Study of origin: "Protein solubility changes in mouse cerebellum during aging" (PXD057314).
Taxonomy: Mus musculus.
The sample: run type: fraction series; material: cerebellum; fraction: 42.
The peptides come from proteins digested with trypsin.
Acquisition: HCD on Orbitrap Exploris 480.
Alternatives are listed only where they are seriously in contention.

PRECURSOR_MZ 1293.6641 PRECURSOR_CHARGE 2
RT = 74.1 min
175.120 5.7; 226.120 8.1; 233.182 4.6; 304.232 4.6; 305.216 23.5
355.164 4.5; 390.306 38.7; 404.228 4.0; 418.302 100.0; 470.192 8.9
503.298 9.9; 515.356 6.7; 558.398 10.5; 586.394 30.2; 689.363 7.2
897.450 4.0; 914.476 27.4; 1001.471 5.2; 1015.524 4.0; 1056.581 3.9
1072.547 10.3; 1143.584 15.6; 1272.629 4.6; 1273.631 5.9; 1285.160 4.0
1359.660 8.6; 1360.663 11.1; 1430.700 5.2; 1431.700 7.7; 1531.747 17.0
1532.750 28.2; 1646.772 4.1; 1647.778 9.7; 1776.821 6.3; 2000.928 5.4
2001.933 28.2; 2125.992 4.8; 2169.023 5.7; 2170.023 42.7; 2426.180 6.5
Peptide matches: {"(+304.21)-LPAPQEDTASEAGTPQGEVQTR": 0.99}
Matched intensity: 79% | Cleavages seen: 16 of 21 | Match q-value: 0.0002 | Protein match: RNA-binding protein Raly (Raly, Q64012) | Species: Mus musculus
Peak identities: 418.302 b1; 390.306 a1; 586.394 b3; 1532.750 y15 13C; 914.476 y8; 305.216 tag ion; 1531.747 y15; 1143.584 y11; 1360.663 y13 13C; 558.398 a3; 1072.547 y10; 503.298 y4; 470.192 internal PQED; 1359.660 y13; 226.120 internal PQ; 1431.700 y14 13C; 689.363 y6; 515.356 b2; 1273.631 y12 13C; 2169.023 y21; 175.120 y1; 2000.928 y19; 1430.700 y14; 1272.629 y12; 355.164 internal PQE; 1646.772 y16; 897.450 y8-NH3; 1285.160 precursor-NH3 2+; 404.228 y3; 1015.524 y9